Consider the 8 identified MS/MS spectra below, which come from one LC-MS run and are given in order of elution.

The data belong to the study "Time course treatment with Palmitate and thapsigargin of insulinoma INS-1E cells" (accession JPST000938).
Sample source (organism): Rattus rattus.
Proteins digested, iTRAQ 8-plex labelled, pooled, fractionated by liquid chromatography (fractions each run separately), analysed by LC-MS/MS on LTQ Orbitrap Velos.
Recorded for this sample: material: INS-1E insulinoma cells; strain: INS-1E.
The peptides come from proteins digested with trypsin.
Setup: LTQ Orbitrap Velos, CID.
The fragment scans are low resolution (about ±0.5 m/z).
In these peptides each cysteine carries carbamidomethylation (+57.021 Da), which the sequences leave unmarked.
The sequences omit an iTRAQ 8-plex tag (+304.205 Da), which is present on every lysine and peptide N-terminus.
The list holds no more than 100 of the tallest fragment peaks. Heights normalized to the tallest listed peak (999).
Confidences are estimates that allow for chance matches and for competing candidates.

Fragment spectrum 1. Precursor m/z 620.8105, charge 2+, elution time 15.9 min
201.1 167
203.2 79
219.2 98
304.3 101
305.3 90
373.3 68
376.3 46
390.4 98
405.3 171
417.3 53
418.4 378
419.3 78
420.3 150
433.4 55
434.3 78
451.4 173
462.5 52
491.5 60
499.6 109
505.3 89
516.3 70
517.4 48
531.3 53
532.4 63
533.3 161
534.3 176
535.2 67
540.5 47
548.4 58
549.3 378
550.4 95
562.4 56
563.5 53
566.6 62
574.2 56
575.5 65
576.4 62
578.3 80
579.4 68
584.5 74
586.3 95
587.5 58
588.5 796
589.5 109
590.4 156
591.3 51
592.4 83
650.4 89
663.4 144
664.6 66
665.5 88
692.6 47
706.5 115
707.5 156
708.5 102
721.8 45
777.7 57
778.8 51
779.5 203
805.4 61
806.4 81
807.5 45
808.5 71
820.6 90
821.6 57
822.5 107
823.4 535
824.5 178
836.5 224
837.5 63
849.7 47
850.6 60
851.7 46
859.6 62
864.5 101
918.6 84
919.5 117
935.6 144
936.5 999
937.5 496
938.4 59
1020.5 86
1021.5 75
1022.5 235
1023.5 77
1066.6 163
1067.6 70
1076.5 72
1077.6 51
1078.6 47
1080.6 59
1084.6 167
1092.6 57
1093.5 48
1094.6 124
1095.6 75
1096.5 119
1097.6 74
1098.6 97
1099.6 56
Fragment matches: 304.3 y2 | 390.4 a1 | 405.3 y3 | 418.4 b1 | 419.3 b1 M+1 | 516.3 y4-H2O | 534.3 y4 | 535.2 y4 M+1 | 578.3 b2 | 663.4 y5 | 707.5 b3 | 805.4 y6-H2O | 808.5 a4 | 823.4 y6 | 824.5 y6 M+1 | 836.5 b4 | 837.5 b4 M+1 | 919.5 b5-H2O | 1066.6 b6 | 1067.6 b6 M+1
Sequence: LCEETER
Certainty: high, 99%
Alternative assignments: none
Matched intensity: 25%
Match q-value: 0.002
Source protein: Dynamin-3 (Dnm3, Q08877)

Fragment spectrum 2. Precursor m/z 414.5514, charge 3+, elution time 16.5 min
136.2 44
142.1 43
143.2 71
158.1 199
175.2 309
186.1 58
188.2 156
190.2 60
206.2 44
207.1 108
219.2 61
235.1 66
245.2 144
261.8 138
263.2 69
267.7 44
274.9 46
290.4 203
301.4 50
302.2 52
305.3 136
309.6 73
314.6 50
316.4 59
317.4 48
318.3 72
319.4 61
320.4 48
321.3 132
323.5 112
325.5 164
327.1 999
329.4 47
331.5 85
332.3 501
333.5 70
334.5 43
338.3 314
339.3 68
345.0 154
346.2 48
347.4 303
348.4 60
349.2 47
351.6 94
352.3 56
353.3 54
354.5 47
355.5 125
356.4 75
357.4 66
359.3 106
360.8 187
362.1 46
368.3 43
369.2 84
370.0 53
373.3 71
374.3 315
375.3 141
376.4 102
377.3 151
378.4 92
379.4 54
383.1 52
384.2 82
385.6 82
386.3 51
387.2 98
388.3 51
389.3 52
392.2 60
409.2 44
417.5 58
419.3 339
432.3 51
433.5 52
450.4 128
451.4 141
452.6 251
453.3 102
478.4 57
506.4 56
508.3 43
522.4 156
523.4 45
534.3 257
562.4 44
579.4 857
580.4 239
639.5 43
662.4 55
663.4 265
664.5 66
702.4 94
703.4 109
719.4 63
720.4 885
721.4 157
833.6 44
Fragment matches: 136.2 imm(Y) | 158.1 y1-NH3 | 175.2 y1 | 261.8 y4 2+ | 290.4 y5 2+ | 332.3 b3 2+ | 338.3 y2 | 360.8 b4 2+ | 409.2 y3 | 419.3 b1 | 506.4 a2 | 522.4 y4 | 523.4 y4 M+1 | 534.3 b2 | 579.4 y5 | 580.4 y5 M+1 | 663.4 b3 | 664.5 b3 M+1 | 702.4 b4-H2O | 720.4 b4 | 721.4 b4 M+1
Sequence: NDEGIAYR
Certainty: high, 99%
Alternative assignments: none
Matched intensity: 42%
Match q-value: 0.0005

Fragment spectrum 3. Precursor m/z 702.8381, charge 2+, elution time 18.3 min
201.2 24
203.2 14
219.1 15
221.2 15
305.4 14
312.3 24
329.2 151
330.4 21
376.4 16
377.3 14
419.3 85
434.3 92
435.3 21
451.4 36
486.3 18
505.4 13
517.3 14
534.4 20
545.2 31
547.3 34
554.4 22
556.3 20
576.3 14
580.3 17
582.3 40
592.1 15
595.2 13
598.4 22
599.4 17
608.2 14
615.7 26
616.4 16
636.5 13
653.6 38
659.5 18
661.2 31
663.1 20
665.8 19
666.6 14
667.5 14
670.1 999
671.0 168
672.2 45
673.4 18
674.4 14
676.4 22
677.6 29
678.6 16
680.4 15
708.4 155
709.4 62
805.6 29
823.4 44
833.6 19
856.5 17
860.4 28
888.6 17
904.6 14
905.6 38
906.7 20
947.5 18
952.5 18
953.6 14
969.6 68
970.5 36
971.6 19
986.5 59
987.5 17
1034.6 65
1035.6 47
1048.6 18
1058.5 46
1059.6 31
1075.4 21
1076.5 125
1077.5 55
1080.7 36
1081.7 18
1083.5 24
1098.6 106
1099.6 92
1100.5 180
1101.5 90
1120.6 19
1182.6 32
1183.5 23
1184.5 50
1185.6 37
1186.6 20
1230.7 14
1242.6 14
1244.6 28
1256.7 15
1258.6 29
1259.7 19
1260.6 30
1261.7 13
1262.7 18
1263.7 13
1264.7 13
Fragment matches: 312.3 y3-NH3 | 329.2 y3 | 419.3 b1 | 545.2 y5 | 554.4 a2 | 582.3 b2 | 708.4 y6 | 709.4 y6 M+1 | 823.4 y7 | 860.4 b4 | 986.5 y8 | 987.5 y8 M+1 | 1058.5 b6-H2O | 1059.6 b6-H2O M+1 | 1076.5 b6 | 1077.5 b6 M+1
Sequence: NYDYSEPGR
Certainty: high, 99%
Alternative assignments: none
Matched intensity: 22%
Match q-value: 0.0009
Source protein: Ubiquitin carboxyl-terminal hydrolase 15 (Usp15, Q9R085)

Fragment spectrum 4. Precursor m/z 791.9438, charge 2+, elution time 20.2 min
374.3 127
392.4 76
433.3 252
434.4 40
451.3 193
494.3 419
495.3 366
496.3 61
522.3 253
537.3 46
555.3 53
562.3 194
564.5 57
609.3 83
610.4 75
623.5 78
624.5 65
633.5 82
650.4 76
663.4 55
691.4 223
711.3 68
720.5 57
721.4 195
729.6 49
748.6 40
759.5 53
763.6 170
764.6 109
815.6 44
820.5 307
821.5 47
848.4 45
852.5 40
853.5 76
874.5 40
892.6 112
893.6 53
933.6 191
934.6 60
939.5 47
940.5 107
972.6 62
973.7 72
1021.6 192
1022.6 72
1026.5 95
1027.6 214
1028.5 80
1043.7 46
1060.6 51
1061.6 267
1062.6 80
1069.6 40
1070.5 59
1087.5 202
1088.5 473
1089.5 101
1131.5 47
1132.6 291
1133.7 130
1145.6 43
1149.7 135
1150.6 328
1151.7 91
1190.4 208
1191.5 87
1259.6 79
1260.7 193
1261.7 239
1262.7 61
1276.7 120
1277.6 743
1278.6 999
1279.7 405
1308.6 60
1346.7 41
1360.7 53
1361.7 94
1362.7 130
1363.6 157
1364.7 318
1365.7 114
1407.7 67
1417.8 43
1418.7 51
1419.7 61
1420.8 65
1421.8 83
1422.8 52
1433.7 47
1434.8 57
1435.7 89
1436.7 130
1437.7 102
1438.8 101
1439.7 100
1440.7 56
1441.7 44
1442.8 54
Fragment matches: 433.3 b1 | 451.3 y1 | 562.3 b2 | 633.5 y3-NH3 | 650.4 y3 | 663.4 a3 | 691.4 b3 | 763.6 y4 | 764.6 y4 M+1 | 820.5 b4 | 821.5 b4 M+1 | 874.5 y5-H2O | 892.6 y5 | 893.6 y5 M+1 | 933.6 b5 | 934.6 b5 M+1 | 1021.6 y6 | 1022.6 y6 M+1 | 1043.7 b6-H2O | 1061.6 b6 | 1062.6 b6 M+1 | 1132.6 b7 | 1150.6 y7 | 1151.7 y7 M+1
Sequence: QEEELQAK
Certainty: high, 99%
Alternative assignments: none
Matched intensity: 27%
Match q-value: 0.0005
Source protein: Myosin-10 (Myh10, Q9JLT0)

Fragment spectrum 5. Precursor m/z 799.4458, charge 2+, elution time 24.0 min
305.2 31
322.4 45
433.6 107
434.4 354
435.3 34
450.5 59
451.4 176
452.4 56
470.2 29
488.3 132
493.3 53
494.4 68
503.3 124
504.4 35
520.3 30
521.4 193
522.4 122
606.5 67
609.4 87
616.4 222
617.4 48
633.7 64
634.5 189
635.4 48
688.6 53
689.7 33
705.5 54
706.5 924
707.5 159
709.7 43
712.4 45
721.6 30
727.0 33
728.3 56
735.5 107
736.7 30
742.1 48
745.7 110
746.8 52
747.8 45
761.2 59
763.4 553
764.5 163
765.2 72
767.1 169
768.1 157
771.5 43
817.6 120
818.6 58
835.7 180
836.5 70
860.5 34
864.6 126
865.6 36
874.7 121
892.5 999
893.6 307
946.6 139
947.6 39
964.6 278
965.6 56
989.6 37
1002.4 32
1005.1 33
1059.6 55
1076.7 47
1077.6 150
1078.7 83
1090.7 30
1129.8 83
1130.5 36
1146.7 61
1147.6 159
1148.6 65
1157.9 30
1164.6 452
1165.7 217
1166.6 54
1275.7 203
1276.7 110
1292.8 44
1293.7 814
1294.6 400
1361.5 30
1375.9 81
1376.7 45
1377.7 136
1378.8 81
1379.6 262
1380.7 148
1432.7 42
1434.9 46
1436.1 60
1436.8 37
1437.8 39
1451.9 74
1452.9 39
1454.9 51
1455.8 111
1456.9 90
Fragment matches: 434.4 b1 | 435.3 b1 M+1 | 451.4 y1 | 452.4 y1 M+1 | 493.3 a2 | 503.3 b2-H2O | 521.4 b2 | 522.4 y2 | 606.5 a3 | 609.4 y3 | 616.4 b3-H2O | 634.5 b3 | 635.4 b3 M+1 | 706.5 y4 | 707.5 y4 M+1 | 763.4 b4 | 764.5 b4 M+1 | 835.7 y5 | 836.5 y5 M+1 | 892.5 b5 | 893.6 b5 M+1 | 946.6 y6-H2O | 964.6 y6 | 965.6 y6 M+1 | 989.6 b6 | 1076.7 b7 | 1077.6 y7 | 1078.7 y7 M+1 | 1146.7 y8-H2O | 1147.6 b8 | 1148.6 b8 M+1 | 1164.6 y8 | 1165.7 y8 M+1
Sequence: ESIEEPSAK
Certainty: high, 99%
Alternative assignments: none
Matched intensity: 54%
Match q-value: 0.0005

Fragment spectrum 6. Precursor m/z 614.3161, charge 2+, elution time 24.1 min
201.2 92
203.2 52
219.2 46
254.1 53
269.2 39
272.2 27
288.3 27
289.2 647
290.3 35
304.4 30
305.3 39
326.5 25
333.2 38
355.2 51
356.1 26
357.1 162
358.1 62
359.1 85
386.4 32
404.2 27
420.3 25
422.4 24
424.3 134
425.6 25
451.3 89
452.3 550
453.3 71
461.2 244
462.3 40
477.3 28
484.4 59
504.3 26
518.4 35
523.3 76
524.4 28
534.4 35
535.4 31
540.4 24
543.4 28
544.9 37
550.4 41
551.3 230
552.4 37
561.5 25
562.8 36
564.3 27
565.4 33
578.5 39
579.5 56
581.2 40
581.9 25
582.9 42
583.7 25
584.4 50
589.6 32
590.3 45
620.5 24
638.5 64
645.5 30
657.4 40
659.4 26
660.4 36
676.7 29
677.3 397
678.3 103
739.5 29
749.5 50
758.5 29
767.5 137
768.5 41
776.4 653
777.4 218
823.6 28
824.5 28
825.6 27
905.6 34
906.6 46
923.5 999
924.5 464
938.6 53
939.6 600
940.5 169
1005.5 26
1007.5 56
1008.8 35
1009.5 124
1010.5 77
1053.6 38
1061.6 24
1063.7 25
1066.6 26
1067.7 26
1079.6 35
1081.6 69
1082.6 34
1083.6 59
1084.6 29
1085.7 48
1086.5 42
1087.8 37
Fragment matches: 289.2 y3 | 404.2 y4 | 424.3 a1 | 452.3 b1 | 453.3 b1 M+1 | 461.2 y5 | 462.3 y5 M+1 | 523.3 a2 | 551.3 b2 | 552.4 b2 M+1 | 590.3 y6 | 620.5 b3-H2O | 638.5 b3 | 659.4 y7-H2O | 677.3 y7 | 678.3 y7 M+1 | 749.5 b4-H2O | 767.5 b4 | 768.5 b4 M+1 | 776.4 y8 | 777.4 y8 M+1 | 824.5 b5 | 939.6 b6 | 940.5 b6 M+1 | 1053.6 b8
Sequence: FVSEGDGGR
Certainty: high, 99%
Alternative assignments: none
Matched intensity: 51%
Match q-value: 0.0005
Source protein: Programmed cell death protein 4 (Pdcd4, Q9JID1)

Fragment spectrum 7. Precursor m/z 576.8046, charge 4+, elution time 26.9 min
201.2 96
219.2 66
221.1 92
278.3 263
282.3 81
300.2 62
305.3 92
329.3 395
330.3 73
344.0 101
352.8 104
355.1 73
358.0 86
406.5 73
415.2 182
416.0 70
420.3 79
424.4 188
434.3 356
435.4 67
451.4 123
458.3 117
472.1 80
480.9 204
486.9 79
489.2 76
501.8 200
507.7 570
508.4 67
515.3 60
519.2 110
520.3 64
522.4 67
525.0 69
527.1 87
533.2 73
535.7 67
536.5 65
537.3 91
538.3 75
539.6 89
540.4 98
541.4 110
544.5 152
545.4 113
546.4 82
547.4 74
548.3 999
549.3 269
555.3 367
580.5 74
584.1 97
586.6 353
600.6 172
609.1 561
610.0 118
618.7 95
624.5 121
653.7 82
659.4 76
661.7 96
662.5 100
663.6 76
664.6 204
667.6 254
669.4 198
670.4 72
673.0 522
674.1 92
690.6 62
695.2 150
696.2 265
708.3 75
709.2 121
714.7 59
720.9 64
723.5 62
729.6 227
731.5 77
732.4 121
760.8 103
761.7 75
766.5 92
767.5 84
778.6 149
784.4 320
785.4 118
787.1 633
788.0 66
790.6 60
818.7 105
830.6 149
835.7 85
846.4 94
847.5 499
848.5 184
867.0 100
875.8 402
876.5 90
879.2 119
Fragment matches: 329.3 y3 | 434.3 b1 | 435.4 b1 M+1 | 458.3 y4 | 548.3 b2 | 549.3 b2 M+1 | 555.3 y5 | 586.6 y13 3+ | 609.1 y8 2+ | 669.4 y6 | 670.4 y6 M+1 | 673.0 y9 2+ | 729.6 y10 2+ | 732.4 b4 | 784.4 y7 | 785.4 y7 M+1 | 787.1 y11 2+ | 818.7 b9 2+ | 830.6 y12 2+ | 847.5 b5 | 848.5 b5 M+1 | 875.8 b10 2+ | 879.2 y13 2+
Sequence: ENPSDLQKDNPEGPR
Certainty: high, 99%
Alternative assignments: none
Matched intensity: 46%
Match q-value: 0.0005

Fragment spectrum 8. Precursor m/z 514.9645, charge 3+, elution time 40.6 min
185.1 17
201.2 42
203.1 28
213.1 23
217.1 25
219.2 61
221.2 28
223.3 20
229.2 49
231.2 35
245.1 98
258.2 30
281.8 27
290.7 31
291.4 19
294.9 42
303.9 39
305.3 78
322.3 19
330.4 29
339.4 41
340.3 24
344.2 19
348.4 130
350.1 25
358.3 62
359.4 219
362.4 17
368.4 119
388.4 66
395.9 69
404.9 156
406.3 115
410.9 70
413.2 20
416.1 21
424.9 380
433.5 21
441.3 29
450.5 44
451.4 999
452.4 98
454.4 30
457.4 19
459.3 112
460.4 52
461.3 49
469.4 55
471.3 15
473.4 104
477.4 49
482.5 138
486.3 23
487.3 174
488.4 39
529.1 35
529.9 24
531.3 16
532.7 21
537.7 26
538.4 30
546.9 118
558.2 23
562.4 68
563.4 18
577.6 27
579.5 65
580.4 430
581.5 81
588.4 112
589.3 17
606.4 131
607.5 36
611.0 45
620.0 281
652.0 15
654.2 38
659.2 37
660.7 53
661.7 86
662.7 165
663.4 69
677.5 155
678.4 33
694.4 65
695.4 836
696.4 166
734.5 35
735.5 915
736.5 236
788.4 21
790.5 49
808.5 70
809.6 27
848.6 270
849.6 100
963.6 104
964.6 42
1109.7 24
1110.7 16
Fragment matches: 348.4 y3 2+ | 359.4 b4-H2O 2+ | 368.4 b4 2+ | 404.9 y4 2+ | 406.3 b1 | 424.9 b5 2+ | 451.4 y1 | 452.4 y1 M+1 | 469.4 y5 2+ | 473.4 b6-H2O 2+ | 477.4 a2 | 482.5 b6 2+ | 487.3 b2-H2O | 488.4 b2-H2O M+1 | 546.9 b7 2+ | 562.4 y2-H2O | 563.4 y2-H2O M+1 | 580.4 y2 | 581.5 y2 M+1 | 588.4 b3-H2O | 589.3 b3-H2O M+1 | 606.4 b3 | 607.5 b3 M+1 | 677.5 y3-H2O | 695.4 y3 | 696.4 y3 M+1 | 735.5 b4 | 736.5 b4 M+1 | 790.5 y4-H2O | 808.5 y4 | 809.6 y4 M+1 | 848.6 b5 | 849.6 b5 M+1 | 963.6 b6 | 964.6 b6 M+1
Sequence: TVTEIDEK
Certainty: high, 99%
Alternative assignments: none
Matched intensity: 71%
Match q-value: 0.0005